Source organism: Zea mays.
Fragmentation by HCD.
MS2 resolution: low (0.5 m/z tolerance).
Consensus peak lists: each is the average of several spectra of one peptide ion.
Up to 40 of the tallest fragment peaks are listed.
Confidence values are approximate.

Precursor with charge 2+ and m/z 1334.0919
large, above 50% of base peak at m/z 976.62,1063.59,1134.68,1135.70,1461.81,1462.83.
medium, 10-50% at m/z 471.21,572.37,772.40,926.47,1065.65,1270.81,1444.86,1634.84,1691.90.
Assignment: DGTGTGTGGGSEGGDGAGAAASWLSSAVGEK
Chance of being right: 60%
Annotation: 1063.59 = y10; 1134.68 = y11; 1461.81 = y16; 976.62 = y9; 1462.83 = y16 isotope; 1135.70 = y11 isotope; 1691.90 = b22; 572.37 = b7-H2O; 1444.86 = y16-NH3; 471.21 = b6-H2O; 772.40 = y8-H2O